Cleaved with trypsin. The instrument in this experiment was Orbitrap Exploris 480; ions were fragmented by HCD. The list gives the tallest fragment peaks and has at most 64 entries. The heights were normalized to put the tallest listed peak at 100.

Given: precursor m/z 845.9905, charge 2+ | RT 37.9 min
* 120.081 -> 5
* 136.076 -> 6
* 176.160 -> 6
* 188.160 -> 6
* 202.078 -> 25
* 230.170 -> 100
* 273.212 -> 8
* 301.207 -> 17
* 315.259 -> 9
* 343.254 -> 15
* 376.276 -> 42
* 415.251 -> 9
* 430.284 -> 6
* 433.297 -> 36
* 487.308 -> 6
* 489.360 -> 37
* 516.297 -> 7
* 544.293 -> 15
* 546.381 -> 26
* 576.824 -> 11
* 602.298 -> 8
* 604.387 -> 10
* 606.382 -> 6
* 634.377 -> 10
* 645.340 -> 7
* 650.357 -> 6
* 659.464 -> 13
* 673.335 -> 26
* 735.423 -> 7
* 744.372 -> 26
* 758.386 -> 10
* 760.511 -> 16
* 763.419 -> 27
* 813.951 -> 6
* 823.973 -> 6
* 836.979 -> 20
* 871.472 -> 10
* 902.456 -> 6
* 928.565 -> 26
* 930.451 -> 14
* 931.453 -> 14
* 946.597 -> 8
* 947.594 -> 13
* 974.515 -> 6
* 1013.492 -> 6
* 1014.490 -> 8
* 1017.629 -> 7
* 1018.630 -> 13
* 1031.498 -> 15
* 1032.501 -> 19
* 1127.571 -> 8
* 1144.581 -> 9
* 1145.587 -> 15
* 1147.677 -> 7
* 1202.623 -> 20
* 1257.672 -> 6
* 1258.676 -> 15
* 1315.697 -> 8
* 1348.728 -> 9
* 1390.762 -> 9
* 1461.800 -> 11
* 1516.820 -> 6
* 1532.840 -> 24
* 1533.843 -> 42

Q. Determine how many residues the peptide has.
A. 11 residues.

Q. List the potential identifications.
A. [+229.1629]-LSGFEPNIDIK[+229.1629]
Confidence: 99%

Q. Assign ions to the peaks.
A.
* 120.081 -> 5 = F immonium
* 136.076 -> 6 = n/a
* 176.160 -> 6 = n/a
* 188.160 -> 6 = n/a
* 202.078 -> 25 = n/a
* 230.170 -> 100 = intact tag
* 273.212 -> 8 = n/a
* 301.207 -> 17 = n/a
* 315.259 -> 9 = a1
* 343.254 -> 15 = b1
* 376.276 -> 42 = y1
* 415.251 -> 9 = n/a
* 430.284 -> 6 = b2
* 433.297 -> 36 = n/a
* 487.308 -> 6 = b3
* 489.360 -> 37 = y2
* 516.297 -> 7 = n/a
* 544.293 -> 15 = n/a
* 546.381 -> 26 = n/a
* 576.824 -> 11 = n/a
* 602.298 -> 8 = n/a
* 604.387 -> 10 = y3
* 606.382 -> 6 = a4
* 634.377 -> 10 = b4
* 645.340 -> 7 = n/a
* 650.357 -> 6 = n/a
* 659.464 -> 13 = n/a
* 673.335 -> 26 = n/a
* 735.423 -> 7 = a5
* 744.372 -> 26 = n/a
* 758.386 -> 10 = n/a
* 760.511 -> 16 = n/a
* 763.419 -> 27 = b5
* 813.951 -> 6 = n/a
* 823.973 -> 6 = n/a
* 836.979 -> 20 = p-H2O++
* 871.472 -> 10 = n/a
* 902.456 -> 6 = n/a
* 928.565 -> 26 = y6
* 930.451 -> 14 = n/a
* 931.453 -> 14 = n/a
* 946.597 -> 8 = n/a
* 947.594 -> 13 = n/a
* 974.515 -> 6 = b7
* 1013.492 -> 6 = n/a
* 1014.490 -> 8 = n/a
* 1017.629 -> 7 = n/a
* 1018.630 -> 13 = n/a
* 1031.498 -> 15 = n/a
* 1032.501 -> 19 = n/a
* 1127.571 -> 8 = n/a
* 1144.581 -> 9 = n/a
* 1145.587 -> 15 = n/a
* 1147.677 -> 7 = n/a
* 1202.623 -> 20 = b9
* 1257.672 -> 6 = n/a
* 1258.676 -> 15 = n/a
* 1315.697 -> 8 = n/a
* 1348.728 -> 9 = y10
* 1390.762 -> 9 = n/a
* 1461.800 -> 11 = n/a
* 1516.820 -> 6 = n/a
* 1532.840 -> 24 = n/a
* 1533.843 -> 42 = n/a
Probable second peptide in the scan: [+229.1629]-ANEEAWTILGK[+229.1629], charge 2, m/z 845.48; its peaks: b2 415.251, y2 433.297, b3 544.293, y3 546.381, y4 659.464, b4 673.335, b5 744.372, y5 760.511, b6 930.451, y6 946.597, y7 1017.629, b7 1031.498, b8 1144.581, b9 1257.672